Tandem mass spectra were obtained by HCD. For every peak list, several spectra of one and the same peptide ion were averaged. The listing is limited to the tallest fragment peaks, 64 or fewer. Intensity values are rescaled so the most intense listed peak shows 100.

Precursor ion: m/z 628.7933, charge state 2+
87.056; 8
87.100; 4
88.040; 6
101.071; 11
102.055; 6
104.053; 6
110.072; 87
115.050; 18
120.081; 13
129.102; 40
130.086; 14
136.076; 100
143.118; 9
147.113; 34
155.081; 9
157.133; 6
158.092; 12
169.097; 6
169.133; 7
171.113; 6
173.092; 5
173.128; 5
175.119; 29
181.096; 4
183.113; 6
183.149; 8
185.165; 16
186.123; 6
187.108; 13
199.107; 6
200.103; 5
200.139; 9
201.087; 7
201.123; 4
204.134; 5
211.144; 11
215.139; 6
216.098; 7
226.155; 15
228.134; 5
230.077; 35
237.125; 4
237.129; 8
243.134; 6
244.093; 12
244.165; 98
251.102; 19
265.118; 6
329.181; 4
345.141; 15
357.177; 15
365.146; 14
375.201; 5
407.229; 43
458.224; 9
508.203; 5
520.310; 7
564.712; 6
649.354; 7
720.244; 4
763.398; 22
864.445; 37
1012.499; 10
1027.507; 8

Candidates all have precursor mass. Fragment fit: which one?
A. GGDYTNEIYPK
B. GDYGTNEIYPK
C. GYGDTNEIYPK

A fits best. Totals of matched b and y ions: 10 for A, 7 for B and 7 for C.

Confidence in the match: 99%
What each peak is:
87.056,a2
88.040,immonium D
102.055,immonium E
115.050,b2
129.102,y1-H2O
130.086,y1-NH3
136.076,immonium Y
147.113,y1
215.139,EI-CO internal
216.098,TN internal
226.155,y2-H2O
230.077,b3
237.125,YT-CO internal
243.134,EI internal
244.093,NE internal
244.165,y2
265.118,YT internal
345.141,TNE internal
357.177,NEI internal
407.229,y3
458.224,TNEI internal
508.203,YTNE internal
520.310,y4
649.354,y5
720.244,b7-NH3
763.398,y6
864.445,y7
1027.507,y8